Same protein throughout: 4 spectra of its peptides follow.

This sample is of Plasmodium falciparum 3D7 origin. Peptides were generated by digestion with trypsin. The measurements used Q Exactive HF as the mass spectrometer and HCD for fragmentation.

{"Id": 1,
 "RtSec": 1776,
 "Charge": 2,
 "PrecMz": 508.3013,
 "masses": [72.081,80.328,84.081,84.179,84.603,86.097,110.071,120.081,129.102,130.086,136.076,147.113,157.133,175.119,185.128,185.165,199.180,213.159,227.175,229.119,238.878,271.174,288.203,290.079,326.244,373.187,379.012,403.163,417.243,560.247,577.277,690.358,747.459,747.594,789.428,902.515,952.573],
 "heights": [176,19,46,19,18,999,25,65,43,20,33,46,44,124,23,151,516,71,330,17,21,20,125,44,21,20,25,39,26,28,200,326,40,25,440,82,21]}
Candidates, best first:
1. LLVIC[+57.0215]ELR	firm, 99%
What each peak is:
- y1, 175.119
- y2, 288.203
- y3, 417.243
- y4, 577.277
- y5, 690.358
- y6, 789.428
- y7, 902.515
- b2, 227.175
- b3, 326.244
- y2-NH3, 271.174
- y4-NH3, 560.247
- a2, 199.180
- LV-CO internal, 185.165
- LV internal, 213.159
- C[+57.0215]E internal, 290.079
- VIC[+57.0215] internal, 373.187
- IC[+57.0215]E internal, 403.163
- imm. V, 72.081
- imm. L/I, 86.097

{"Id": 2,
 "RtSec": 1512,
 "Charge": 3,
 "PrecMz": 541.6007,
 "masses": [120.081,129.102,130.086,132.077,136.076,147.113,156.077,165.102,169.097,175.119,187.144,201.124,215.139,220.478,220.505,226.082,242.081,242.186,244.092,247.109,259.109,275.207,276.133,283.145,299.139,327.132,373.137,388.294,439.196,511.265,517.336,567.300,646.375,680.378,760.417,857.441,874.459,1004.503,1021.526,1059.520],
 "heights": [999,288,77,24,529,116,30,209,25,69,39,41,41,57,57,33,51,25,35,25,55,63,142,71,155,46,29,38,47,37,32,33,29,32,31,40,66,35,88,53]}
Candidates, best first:
1. FQYYFNNEEIKK	firm, 99%
What each peak is:
- y1, 147.113
- y2, 275.207
- y3, 388.294
- y4, 517.336
- y5, 646.375
- y6, 760.417
- y7, 874.459
- y8, 1021.526
- y8++, 511.265
- b2, 276.133
- b3, 439.196
- y1-H2O, 129.102
- y1-NH3, 130.086
- y7-NH3, 857.441
- y8-NH3, 1004.503
- b2-NH3, 259.109
- NE-H2O internal, 226.082
- IK internal, 242.186
- NE internal, 244.092
- YY-CO internal, 299.139
- YY internal, 327.132
- NEE internal, 373.137
- imm. F, 120.081
- imm. Y, 136.076

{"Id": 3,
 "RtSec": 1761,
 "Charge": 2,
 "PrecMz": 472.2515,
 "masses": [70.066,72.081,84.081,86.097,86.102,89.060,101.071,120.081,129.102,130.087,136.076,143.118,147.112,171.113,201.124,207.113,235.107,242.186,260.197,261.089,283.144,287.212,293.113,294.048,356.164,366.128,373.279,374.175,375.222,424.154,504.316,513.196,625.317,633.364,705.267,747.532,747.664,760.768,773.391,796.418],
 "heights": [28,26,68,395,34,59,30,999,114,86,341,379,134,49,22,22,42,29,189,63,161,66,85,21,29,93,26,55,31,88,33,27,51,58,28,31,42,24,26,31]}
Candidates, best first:
1. FYEMLLK	firm, 99%
What each peak is:
- y1, 147.112
- y2, 260.197
- y3, 373.279
- y4, 504.316
- y5, 633.364
- y6, 796.418
- y1-H2O, 129.102
- y1-NH3, 130.087
- y2-H2O, 242.186
- a2, 283.144
- EM internal, 261.089
- YE internal, 293.113
- EML-H2O internal, 356.164
- EML internal, 374.175
- YEM internal, 424.154
- imm. K-NH3, 84.081
- imm. L/I, 86.097
- imm. F, 120.081
- imm. Y, 136.076

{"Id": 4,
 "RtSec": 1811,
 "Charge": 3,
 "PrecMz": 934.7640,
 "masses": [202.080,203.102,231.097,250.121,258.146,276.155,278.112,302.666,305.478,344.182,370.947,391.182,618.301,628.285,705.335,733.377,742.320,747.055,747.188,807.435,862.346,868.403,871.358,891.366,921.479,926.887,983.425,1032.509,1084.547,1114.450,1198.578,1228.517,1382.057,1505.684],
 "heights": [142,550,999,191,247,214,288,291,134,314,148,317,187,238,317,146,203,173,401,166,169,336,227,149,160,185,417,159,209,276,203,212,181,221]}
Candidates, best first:
1. TEILNVHNYNVNYNMDYSNIDEK	firm, 99%
What each peak is:
- y2, 276.155
- y3, 391.182
- y5, 618.301
- y6, 705.335
- y7, 868.403
- y8, 983.425
- y9, 1114.450
- y10, 1228.517
- b2, 231.097
- b3, 344.182
- b7, 807.435
- b8, 921.479
- b9, 1084.547
- b10, 1198.578
- y2-H2O, 258.146
- a2, 203.102
- SN internal, 202.080
- NY-CO internal, 250.121
- NY internal, 278.112

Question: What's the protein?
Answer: WD repeat-containing protein, putative (PF3D7_1410300, Q8ILZ2).